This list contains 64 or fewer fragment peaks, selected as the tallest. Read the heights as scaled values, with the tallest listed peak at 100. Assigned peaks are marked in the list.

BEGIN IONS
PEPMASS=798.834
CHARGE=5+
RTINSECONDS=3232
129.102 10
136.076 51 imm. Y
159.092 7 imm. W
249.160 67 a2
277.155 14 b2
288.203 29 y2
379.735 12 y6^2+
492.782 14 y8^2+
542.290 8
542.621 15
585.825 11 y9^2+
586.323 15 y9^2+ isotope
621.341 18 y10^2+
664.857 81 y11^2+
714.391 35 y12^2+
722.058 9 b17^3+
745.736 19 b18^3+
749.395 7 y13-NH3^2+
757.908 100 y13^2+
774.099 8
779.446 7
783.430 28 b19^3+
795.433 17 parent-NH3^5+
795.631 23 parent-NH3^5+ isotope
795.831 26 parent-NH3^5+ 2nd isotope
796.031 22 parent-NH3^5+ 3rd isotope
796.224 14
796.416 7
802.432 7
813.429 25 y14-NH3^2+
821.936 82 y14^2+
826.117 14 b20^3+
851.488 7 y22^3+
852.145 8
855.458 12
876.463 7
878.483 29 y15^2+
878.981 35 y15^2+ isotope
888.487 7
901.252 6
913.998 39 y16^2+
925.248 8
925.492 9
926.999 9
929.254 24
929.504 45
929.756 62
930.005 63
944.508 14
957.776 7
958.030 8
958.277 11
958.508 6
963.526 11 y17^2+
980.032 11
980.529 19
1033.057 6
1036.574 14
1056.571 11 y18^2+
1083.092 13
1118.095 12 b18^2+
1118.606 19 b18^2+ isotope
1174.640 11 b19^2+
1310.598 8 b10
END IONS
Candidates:
- YIDENQDRYIKKLAKWVAIQSVSAWPEKRGEIR (99%)
Monoisotopic mass: 3989.1276 Da
Matched intensity: 67%
Bond coverage: 16 of 32
Species: Homo sapiens
Observed mass: 3989.134 Da
Residues whose order the peaks leave open: Y1-I2, D3-I10, K12-K15, P26-E27, K28-E31, I32-R33

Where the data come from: This one is from Homo sapiens. Protein cleavage by trypsin. The experiment used HCD for fragmentation.